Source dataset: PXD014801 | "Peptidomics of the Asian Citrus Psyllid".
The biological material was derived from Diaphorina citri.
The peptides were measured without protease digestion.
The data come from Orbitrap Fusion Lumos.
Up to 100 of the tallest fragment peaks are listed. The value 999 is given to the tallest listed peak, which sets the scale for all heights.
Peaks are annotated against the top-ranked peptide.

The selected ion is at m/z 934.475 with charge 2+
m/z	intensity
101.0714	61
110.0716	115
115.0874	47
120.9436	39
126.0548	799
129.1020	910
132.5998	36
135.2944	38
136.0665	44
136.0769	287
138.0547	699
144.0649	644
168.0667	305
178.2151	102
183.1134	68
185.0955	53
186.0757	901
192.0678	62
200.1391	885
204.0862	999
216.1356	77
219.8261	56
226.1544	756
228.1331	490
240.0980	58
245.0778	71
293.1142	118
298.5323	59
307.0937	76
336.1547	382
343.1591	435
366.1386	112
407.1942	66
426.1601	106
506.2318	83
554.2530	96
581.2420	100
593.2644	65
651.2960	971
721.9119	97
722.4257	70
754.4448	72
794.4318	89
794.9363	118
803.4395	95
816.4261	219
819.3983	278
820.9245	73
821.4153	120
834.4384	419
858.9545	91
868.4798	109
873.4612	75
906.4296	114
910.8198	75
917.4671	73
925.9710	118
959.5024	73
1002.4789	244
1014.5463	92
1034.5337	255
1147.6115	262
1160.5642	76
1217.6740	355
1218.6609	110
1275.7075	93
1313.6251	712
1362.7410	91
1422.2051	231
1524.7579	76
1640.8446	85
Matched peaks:
m/z 426.1601: y3 +YED
m/z 554.2530: y4 +K
m/z 651.2960: y5 +P
m/z 819.3983: y7 +PA
m/z 906.4296: y8 +S
m/z 1034.5337: y9 +K
m/z 1147.6115: y10 +I
m/z 1275.7075: y11 +K
m/z 1362.7410: y12 +S
m/z 1640.8446: y14 +DY
m/z 820.9245: y14^2+
m/z 228.1331: b2 +NI
m/z 343.1591: b3 +D
m/z 506.2318: b4 +Y
m/z 593.2644: b5 +S
m/z 834.4384: b7 +KI
m/z 1217.6740: b11
m/z 721.9119: b13^2+ +PK
m/z 803.4395: b14^2+ +Y
m/z 245.0778: y2-H2O
m/z 816.4261: b7-H2O
m/z 794.4318: b14-H2O^2+
m/z 794.9363: b14-NH3^2+
m/z 858.9545: b15-H2O^2+
m/z 200.1391: a2
m/z 925.9710: precursor-NH3^2+
m/z 136.0769: imm. Y
Proposed sequence: NIDYSKIKSPAPKYED [0.99]
Modified residues: none; Molecular formula: C84H130N20O28; Matched intensity: 39%; Bonds covered: 12 of 15; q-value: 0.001; Protein match: Putative mitochondrial NADH dehydrogenase (Ubiquinone) 1 alpha subcomplex (Q0PXZ1); Order not shown by the fragments: N1-I2, P10-A11, E15-D16